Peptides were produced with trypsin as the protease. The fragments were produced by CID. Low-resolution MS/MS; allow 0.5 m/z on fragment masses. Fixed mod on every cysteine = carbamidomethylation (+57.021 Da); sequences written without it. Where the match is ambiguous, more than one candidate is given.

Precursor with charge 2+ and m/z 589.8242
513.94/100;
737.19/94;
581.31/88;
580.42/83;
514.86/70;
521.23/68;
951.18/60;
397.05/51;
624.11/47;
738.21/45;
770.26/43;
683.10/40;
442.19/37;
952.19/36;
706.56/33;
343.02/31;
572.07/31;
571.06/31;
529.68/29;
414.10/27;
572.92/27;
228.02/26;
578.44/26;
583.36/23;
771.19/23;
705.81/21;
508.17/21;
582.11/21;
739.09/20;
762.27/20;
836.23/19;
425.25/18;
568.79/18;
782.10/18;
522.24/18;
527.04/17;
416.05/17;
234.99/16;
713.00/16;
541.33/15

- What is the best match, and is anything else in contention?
  LNDVLNIYSK (0.99)

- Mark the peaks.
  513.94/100 unknown;
737.19/94 y6;
581.31/88 unknown;
580.42/83 precursor-H2O++;
514.86/70 unknown;
521.23/68 unknown;
951.18/60 y8;
397.05/51 y3;
624.11/47 y5;
738.21/45 y6 isotope;
770.26/43 unknown;
683.10/40 unknown;
442.19/37 b4;
952.19/36 y8 isotope;
706.56/33 unknown;
343.02/31 b3;
572.07/31 unknown;
571.06/31 unknown;
529.68/29 unknown;
414.10/27 a4;
572.92/27 unknown;
228.02/26 b2;
578.44/26 unknown;
583.36/23 unknown;
771.19/23 unknown;
705.81/21 unknown;
508.17/21 unknown;
582.11/21 unknown;
739.09/20 unknown;
762.27/20 unknown;
836.23/19 y7;
425.25/18 b4-NH3;
568.79/18 unknown;
782.10/18 b7;
522.24/18 unknown;
527.04/17 unknown;
416.05/17 unknown;
234.99/16 unknown;
713.00/16 unknown;
541.33/15 unknown

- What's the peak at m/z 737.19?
  Assignment for m/z 737.19: y6, i.e. the last 6 residues (LNIYSK), charge 1+.

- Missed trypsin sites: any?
  The peptide contains none.